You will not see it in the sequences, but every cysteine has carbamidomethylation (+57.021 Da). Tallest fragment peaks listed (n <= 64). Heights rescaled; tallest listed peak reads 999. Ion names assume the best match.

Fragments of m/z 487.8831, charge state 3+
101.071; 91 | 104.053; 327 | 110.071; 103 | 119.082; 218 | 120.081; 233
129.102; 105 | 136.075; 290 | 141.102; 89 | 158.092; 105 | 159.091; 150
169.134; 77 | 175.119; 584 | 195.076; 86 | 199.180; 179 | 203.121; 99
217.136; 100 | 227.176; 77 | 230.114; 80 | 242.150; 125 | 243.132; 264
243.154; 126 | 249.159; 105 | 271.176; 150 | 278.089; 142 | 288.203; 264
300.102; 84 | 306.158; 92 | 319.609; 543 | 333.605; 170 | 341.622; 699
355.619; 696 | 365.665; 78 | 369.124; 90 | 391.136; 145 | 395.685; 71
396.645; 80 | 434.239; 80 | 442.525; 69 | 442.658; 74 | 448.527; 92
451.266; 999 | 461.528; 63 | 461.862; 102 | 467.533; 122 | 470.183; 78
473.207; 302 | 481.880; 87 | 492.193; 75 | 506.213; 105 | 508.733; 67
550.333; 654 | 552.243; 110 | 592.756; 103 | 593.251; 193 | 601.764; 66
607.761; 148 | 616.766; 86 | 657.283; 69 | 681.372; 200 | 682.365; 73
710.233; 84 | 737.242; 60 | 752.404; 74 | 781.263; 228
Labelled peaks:
y3: 451.266
y4: 550.333
y1: 175.119
immonium M: 104.053
immonium Y: 136.075
y2: 288.203
b7: 781.263
y5: 681.372
y2-NH3: 271.176
y10-H2O(2+): 607.761
y9(2+): 552.243
y1-NH3: 158.092
immonium Q: 101.071
parent-H2O(3+): 481.880
y10(2+): 616.766
b6: 710.233
b2: 230.114
y3-NH3: 434.239
y6: 752.404
y8(2+): 508.733
Ranking:
1) TQESPEAMVYLR plus a calcium ion in place of two protons (+37.947 Da), site not determined	probable, 90%
Measured neutral mass: 1460.627 Da

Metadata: Taxon: Salmo salar. The enzyme used for digestion was trypsin. Acquisition details: instrument Q Exactive, fragmentation HCD.